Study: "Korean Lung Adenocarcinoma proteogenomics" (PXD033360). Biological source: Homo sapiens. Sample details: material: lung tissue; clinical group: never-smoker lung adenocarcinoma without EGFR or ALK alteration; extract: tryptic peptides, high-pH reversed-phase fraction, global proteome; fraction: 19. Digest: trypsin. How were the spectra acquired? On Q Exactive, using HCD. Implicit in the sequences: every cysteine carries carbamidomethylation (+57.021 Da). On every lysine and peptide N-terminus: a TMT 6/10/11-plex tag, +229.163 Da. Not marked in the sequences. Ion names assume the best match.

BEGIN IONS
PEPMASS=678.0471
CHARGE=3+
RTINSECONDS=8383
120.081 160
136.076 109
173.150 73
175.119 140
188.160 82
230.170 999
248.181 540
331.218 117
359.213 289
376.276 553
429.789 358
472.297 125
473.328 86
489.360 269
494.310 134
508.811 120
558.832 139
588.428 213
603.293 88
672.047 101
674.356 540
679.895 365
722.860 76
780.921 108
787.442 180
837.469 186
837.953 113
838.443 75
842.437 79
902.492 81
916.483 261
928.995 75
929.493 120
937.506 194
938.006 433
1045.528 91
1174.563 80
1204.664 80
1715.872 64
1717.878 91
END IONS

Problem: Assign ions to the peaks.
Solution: [(376.276, "y1"), (489.360, "y2"), (588.428, "y3"), (429.789, "y5 2+"), (494.310, "y6 2+"), (558.832, "y7 2+"), (679.895, "y9 2+"), (780.921, "y11 2+"), (837.469, "y12 2+"), (359.213, "b1"), (472.297, "b2"), (674.356, "b4"), (787.442, "b5"), (916.483, "b6"), (1045.528, "b7"), (1174.563, "b8"), (722.860, "b10 2+"), (331.218, "a1"), (672.047, "prec-H2O 3+"), (230.170, "whole tag")]

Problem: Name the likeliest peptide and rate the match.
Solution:
1. ELSDLEEENRVLK: confident, 99%